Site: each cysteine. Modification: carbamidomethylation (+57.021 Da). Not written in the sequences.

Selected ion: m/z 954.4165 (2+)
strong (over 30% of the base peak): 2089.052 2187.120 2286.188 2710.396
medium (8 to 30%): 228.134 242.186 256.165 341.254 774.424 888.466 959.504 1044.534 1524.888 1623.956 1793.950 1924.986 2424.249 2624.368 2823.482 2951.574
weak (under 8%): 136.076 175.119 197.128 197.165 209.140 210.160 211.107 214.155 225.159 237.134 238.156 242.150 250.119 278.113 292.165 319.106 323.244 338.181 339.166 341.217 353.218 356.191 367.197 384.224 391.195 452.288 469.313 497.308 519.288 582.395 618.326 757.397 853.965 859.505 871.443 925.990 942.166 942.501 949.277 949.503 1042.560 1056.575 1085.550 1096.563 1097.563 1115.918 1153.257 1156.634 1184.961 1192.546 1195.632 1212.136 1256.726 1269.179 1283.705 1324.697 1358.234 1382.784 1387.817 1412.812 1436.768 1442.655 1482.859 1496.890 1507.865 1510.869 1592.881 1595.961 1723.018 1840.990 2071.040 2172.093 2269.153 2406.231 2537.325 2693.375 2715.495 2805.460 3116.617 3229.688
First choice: TCGFSYGGNEIMLSTDR
Reliability: 0.90
PTMs: only the fixed ones
Elemental formula: C79H122N22O29S2
Mass error: -0.3 ppm
Observed mass: 1906.818 Da
Fragment assignments:
136.076: immonium Y
175.119: y1
319.106: b3
391.195: y3
1192.546: y11
1442.655: y13

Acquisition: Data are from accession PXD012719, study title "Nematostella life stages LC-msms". The sample originates from Nematostella vectensis. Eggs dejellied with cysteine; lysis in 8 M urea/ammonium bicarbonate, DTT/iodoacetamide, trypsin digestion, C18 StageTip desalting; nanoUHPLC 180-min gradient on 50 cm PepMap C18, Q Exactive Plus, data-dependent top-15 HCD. Proteins were digested with trypsin. Note that fragments of known charge are reported as if singly charged.